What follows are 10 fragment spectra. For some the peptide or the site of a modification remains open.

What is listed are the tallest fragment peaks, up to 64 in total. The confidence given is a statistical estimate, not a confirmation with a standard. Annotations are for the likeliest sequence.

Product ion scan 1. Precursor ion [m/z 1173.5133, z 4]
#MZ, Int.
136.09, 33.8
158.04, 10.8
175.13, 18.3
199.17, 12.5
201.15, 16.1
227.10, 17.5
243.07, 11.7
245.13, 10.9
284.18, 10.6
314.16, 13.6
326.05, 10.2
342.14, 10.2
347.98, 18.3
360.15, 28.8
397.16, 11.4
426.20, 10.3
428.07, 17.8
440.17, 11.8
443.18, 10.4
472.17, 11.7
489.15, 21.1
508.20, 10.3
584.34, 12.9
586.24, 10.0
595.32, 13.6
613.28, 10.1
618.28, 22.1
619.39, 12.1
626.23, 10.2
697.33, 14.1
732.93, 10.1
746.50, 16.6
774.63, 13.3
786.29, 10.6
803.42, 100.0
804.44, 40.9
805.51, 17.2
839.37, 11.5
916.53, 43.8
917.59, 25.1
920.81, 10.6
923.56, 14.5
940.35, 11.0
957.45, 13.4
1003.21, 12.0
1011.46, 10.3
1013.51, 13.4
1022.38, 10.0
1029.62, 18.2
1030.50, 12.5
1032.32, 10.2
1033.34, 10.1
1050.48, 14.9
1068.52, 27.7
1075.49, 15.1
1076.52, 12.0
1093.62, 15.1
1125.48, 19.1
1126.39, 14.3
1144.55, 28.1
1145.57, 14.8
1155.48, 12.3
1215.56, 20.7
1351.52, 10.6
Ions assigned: no assignments
Candidate peptides: unassigned

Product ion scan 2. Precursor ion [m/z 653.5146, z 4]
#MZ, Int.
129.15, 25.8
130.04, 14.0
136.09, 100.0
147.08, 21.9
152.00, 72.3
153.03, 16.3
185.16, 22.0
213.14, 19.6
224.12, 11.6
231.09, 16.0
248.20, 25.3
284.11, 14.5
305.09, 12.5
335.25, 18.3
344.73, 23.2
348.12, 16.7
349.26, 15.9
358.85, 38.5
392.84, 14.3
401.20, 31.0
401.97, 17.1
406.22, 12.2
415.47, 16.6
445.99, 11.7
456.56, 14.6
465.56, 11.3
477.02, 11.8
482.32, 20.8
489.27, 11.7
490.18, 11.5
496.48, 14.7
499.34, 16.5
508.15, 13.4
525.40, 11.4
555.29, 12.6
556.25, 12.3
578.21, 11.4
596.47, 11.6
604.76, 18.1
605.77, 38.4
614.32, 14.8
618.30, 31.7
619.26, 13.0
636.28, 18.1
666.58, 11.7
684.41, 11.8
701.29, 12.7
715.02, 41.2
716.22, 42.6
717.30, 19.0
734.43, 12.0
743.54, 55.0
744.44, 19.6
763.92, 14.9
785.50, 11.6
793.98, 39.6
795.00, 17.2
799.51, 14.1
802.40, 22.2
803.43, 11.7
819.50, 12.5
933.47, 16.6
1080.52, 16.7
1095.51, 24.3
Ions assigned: y1 +K = 147.08, y2 +T = 248.20, y5^2 +S[Phospho]S[Phospho]L = 348.12, b6 = 716.22, b6^2 = 358.85, y1-H2O = 129.15, y2-NH3 = 231.09, b3-H3PO4 = 335.25, b5-H3PO4 = 489.27, b6-H3PO4 = 618.30, b6-H3PO4 13C = 619.26, b6 13C = 717.30
Candidate peptides:
#1 KHS[Phospho]PGEITGPGGHFMTSDS[Phospho]S[Phospho]LTK, probability 0.40
#2 KHS[Phospho]PGEITGPGGHFMTS[Phospho]DS[Phospho]SLTK, probability 0.15
#3 KHS[Phospho]PGEITGPGGHFMTS[Phospho]DSS[Phospho]LTK, probability 0.15
#4 KHS[Phospho]PGEITGPGGHFMT[Phospho]SDS[Phospho]SLTK, probability 0.05
Too few site-determining ions to place the modification firmly.

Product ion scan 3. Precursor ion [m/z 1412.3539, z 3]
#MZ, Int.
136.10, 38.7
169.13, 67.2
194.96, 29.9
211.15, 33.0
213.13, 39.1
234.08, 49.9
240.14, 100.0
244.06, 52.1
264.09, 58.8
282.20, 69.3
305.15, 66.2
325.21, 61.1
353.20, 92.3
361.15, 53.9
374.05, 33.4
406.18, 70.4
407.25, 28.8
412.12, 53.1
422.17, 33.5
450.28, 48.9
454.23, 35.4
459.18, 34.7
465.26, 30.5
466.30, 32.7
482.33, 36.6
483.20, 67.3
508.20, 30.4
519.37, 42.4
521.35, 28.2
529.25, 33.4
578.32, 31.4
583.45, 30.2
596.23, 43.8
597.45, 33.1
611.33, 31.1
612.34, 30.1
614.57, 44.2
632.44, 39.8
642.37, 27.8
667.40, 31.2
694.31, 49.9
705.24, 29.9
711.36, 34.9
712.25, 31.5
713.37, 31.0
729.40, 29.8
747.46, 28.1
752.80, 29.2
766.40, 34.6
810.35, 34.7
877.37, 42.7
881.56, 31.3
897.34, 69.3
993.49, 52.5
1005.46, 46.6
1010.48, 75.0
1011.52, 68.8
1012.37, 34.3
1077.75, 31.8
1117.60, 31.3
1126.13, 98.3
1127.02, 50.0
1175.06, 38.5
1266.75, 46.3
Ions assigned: no assignments
Candidate peptides: none found

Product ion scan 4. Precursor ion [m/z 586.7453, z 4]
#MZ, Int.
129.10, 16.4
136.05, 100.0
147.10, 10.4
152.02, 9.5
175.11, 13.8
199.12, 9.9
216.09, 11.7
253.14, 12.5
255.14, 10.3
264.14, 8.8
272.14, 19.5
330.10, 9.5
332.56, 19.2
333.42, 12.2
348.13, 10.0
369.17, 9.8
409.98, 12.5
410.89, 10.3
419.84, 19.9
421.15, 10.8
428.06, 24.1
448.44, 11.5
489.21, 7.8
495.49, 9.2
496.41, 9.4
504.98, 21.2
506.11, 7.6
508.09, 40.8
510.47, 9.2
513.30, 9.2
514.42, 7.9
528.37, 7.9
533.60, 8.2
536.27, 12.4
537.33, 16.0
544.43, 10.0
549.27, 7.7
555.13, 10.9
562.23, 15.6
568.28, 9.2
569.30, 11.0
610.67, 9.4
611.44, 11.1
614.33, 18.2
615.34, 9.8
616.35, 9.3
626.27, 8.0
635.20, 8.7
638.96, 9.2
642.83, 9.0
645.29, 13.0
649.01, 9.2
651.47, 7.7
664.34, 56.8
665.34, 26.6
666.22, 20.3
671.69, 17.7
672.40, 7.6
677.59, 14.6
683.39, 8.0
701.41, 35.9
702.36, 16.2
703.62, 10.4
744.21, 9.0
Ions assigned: y1 +R = 175.11, y2 +P = 272.14, y4 +QI = 513.30, y5 +T = 614.33, y6 +S = 701.41, b2 +TN = 216.09, y2-NH3 = 255.14, y6-H2O = 683.39, y6 13C = 702.36
Candidate peptides:
#1 TNSS[Phospho]DSERS[Phospho]PDLGHSTQIPR, probability 0.45
#2 TNS[Phospho]SDSERS[Phospho]PDLGHSTQIPR, probability 0.30
#3 TNSSDS[Phospho]ERS[Phospho]PDLGHSTQIPR, probability 0.10
Too few site-determining ions to place the modification firmly.

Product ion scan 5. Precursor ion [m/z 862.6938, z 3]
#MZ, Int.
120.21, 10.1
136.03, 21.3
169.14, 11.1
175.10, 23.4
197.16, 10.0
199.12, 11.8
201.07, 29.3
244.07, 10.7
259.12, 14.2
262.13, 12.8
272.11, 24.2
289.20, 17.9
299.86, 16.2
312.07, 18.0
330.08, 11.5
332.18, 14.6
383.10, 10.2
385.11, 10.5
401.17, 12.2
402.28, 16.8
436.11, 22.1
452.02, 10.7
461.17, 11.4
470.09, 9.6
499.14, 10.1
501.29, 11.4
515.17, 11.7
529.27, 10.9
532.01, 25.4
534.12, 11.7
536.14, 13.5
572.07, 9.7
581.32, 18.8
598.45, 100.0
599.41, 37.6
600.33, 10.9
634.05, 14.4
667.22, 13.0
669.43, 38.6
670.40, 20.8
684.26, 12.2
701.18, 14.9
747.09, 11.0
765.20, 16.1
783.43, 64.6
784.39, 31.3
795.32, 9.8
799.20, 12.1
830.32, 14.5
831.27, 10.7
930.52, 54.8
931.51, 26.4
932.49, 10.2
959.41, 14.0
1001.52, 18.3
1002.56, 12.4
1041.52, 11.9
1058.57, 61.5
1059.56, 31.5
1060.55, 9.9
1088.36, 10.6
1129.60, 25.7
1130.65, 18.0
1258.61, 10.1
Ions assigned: y1 +R = 175.10, y2 +N = 289.20, y3 +I = 402.28, y4 +V = 501.29, y5 +P = 598.45, y5^2 = 299.86, y6 +A = 669.43, y7 +N = 783.43, y8 +F = 930.52, y9 +A = 1001.52, y10 +G = 1058.57, y11 +A = 1129.60, y12 +E = 1258.61, b4 = 499.14, b7 +NGE = 799.20, y5-NH3 = 581.32, y10-NH3 = 1041.52, b4-H3PO4 = 401.17, b5-H3PO4 = 515.17, b10-H3PO4 = 1088.36, b3-H3PO4 or y2-NH3 = 272.11, b7-H3PO4 or y14^2 = 701.18, b14^2 or y15^2 = 765.20, imm(F) = 120.21, y5 13C = 599.41, y6 13C = 670.40, y7 13C = 784.39, y8 13C = 931.51, y9 13C = 1002.56, y10 13C = 1059.56, y11 13C = 1130.65
Candidate peptides:
#1 SDS[Phospho]ENGEEEEAAEAGAFNAPVINR, probability 0.50
#2 S[Phospho]DSENGEEEEAAEAGAFNAPVINR, probability 0.45
Too few site-determining ions to place the modification firmly.

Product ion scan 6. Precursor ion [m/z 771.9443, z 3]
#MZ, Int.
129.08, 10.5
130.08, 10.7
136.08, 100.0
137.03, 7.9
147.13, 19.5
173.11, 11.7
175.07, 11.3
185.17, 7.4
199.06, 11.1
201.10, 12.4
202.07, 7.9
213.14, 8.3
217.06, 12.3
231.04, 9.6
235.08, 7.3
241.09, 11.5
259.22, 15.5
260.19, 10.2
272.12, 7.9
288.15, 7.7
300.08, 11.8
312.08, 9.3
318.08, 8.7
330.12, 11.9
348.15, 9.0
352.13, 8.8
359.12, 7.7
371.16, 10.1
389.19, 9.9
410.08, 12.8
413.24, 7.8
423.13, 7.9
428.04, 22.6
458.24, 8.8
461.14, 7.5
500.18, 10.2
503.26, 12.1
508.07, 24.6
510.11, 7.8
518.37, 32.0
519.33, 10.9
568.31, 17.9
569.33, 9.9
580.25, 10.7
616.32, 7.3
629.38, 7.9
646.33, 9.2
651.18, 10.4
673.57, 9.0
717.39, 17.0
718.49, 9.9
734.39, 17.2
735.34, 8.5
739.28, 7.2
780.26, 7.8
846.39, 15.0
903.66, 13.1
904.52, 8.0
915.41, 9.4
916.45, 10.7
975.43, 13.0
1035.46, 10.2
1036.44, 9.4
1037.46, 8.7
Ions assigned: y1 +K = 147.13, y3 +EL = 389.19, y4 +E = 518.37, y5 +Q = 646.33, y6 +A = 717.39, y6^2 = 359.12, y7 +E = 846.39, y8 +E = 975.43, b2 +AE = 201.10, b3 +S = 288.15, y1-H2O = 129.08, y1-NH3 = 130.08, y5-NH3 = 629.38, y14-H3PO4^2 = 780.26, b7-H3PO4 = 616.32, b19-H3PO4^2 = 1035.46, a2 = 173.11, y4 13C = 519.33, y6 13C = 718.49
Candidate peptides:
#1 AESSDS[Phospho]GAES[Phospho]EEEEAQEELK, probability 0.40
#2 AESS[Phospho]DSGAES[Phospho]EEEEAQEELK, probability 0.40
#3 AES[Phospho]SDSGAES[Phospho]EEEEAQEELK, probability 0.10
#4 AESS[Phospho]DS[Phospho]GAESEEEEAQEELK, probability 0.05
Too few site-determining ions to place the modification firmly.

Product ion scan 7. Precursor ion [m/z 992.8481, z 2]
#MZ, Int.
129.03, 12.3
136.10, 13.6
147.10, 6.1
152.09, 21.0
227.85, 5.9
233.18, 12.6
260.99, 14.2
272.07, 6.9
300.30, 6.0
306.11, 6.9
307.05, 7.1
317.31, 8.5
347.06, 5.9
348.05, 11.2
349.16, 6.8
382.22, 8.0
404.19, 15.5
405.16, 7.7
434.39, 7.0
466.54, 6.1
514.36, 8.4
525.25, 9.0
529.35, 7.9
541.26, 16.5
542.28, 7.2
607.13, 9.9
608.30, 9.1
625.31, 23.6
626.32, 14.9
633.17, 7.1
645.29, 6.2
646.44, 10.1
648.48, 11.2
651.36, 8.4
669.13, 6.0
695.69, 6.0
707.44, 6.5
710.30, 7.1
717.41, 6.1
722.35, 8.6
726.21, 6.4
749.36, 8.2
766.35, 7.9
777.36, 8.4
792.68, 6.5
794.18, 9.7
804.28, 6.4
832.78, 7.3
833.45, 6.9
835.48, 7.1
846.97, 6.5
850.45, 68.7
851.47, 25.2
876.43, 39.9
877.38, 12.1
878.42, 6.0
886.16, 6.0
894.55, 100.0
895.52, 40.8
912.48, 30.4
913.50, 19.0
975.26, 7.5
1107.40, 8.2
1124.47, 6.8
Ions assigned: y1 +K = 147.10, y3 +GL = 317.31, y4 +S = 404.19, y5 +H = 541.26, b2 +ME = 260.99, b3 +S = 348.05, y1-H2O = 129.03, a2 = 233.18, y5 13C = 542.28
Candidate peptides:
#1 MESDSDSDKS[Phospho]S[Phospho]DHSGLK, probability 0.25
#2 MESDSDS[Phospho]DKSS[Phospho]DHSGLK, probability 0.15
#3 MESDSDS[Phospho]DKS[Phospho]SDHSGLK, probability 0.15
#4 MESDS[Phospho]DSDKS[Phospho]SDHSGLK, probability 0.10
Too few site-determining ions to place the modification firmly.

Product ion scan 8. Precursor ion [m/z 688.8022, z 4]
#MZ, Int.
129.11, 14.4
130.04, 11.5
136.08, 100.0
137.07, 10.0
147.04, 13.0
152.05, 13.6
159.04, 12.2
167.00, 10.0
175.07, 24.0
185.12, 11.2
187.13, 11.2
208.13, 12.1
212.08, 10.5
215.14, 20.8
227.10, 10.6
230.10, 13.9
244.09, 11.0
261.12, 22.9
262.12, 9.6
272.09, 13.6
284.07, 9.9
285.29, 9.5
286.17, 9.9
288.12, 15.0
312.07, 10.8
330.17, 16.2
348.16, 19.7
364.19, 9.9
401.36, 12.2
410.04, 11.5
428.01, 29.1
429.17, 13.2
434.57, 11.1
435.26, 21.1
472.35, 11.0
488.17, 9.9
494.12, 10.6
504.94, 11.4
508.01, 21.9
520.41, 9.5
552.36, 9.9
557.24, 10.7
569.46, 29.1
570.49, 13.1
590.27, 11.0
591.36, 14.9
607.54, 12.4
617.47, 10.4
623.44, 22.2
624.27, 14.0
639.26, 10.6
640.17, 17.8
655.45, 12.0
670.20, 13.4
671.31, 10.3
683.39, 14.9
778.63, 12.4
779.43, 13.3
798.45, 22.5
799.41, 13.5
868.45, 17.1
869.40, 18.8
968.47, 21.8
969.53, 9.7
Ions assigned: y1 +R = 175.07, y2 +L = 288.12, y3 +L = 401.36, y4 +A = 472.35, y5 +P = 569.46, y6 +N = 683.39, y7 +D = 798.45, y9 +GL = 968.47, b2 +TQ = 230.10, b2-H2O = 212.08, b3-NH3 or b5^2 = 284.07, y5-NH3 or b10^2 = 552.36, y5 13C = 570.49, y7 13C = 799.41, y9 13C = 969.53
Candidate peptides:
#1 TQAQHSS[Phospho]PGEMASS[Phospho]PQGLDNPALLR, probability 0.55
#2 TQAQHS[Phospho]SPGEMASS[Phospho]PQGLDNPALLR, probability 0.15
#3 TQAQHSS[Phospho]PGEMAS[Phospho]SPQGLDNPALLR, probability 0.15
#4 TQAQHS[Phospho]S[Phospho]PGEMASSPQGLDNPALLR, probability 0.05
Too few site-determining ions to place the modification firmly.

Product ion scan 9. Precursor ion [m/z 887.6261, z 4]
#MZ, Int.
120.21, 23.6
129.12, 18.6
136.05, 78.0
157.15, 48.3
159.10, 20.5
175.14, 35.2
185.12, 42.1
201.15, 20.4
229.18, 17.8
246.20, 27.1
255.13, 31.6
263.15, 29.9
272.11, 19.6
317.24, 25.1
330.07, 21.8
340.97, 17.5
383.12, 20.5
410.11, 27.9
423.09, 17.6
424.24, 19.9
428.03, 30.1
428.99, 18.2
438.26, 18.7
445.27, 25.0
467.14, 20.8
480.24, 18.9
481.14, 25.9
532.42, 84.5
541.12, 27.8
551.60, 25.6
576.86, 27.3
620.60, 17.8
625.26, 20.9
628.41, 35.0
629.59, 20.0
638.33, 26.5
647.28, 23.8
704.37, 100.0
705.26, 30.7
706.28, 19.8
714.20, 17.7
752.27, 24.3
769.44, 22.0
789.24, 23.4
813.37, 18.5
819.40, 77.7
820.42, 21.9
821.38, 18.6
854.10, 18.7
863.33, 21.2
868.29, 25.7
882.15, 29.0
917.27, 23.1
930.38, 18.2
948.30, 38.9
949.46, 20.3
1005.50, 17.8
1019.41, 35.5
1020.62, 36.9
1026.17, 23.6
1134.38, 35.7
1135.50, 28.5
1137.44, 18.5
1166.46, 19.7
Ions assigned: no assignments
Candidate peptides: not identified

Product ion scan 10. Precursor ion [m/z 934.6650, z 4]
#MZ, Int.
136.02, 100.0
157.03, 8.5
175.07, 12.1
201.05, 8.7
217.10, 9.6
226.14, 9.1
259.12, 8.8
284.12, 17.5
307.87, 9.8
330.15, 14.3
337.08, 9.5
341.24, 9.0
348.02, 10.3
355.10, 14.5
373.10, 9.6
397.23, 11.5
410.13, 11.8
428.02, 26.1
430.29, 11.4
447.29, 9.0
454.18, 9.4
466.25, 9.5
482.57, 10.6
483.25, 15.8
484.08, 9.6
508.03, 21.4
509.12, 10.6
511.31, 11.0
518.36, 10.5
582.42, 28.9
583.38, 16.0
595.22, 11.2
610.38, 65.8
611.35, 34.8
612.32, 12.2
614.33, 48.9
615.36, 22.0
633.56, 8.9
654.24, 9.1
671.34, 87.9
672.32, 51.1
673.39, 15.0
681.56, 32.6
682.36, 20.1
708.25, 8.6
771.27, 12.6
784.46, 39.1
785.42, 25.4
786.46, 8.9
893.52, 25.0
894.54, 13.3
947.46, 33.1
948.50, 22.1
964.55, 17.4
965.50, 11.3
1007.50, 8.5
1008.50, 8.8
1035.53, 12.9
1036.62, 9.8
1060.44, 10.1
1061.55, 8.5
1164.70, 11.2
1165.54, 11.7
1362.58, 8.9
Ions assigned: y1 +R = 175.07, y3 +PT = 373.10, y4 +G = 430.29, y6 +PS = 614.33, y6^2 = 307.87, y7 +G = 671.34, y8 +L = 784.46, y9 +Y = 947.46, y10 +L = 1060.44, b5 = 511.31, b6 +V = 610.38, b9 +PGE = 893.52, b9^2 = 447.29, b10 +A = 964.55, b11 +A = 1035.53, b11^2 = 518.36, b12 +E = 1164.70, b13^2 +T = 633.56, b14-H2O = 1362.58, a2 = 226.14, a6 = 582.42, y2-NH3 or y5^2 = 259.12, imm(Y) = 136.02, b6 13C = 611.35, y6 13C = 615.36, y8 13C = 785.42, b9 13C = 894.54, y9 13C = 948.50, b11 13C = 1036.62, y10 13C = 1061.55
Candidate peptides:
#1 RPGTVVPGEAAETDS[Phospho]ELS[Phospho]ASSSEEELYLGPSGPTR, probability 0.10
#2 RPGTVVPGEAAET[Phospho]DSELS[Phospho]ASSSEEELYLGPSGPTR, probability 0.10
#3 RPGTVVPGEAAET[Phospho]DS[Phospho]ELSASSSEEELYLGPSGPTR, probability 0.10
#4 RPGTVVPGEAAETDS[Phospho]ELSASSS[Phospho]EEELYLGPSGPTR, probability 0.05
Too few site-determining ions to place the modification firmly.

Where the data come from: The sample was sourced from Mus musculus. Recorded on Orbitrap Fusion Lumos. MS2 resolution: low (0.5 m/z tolerance).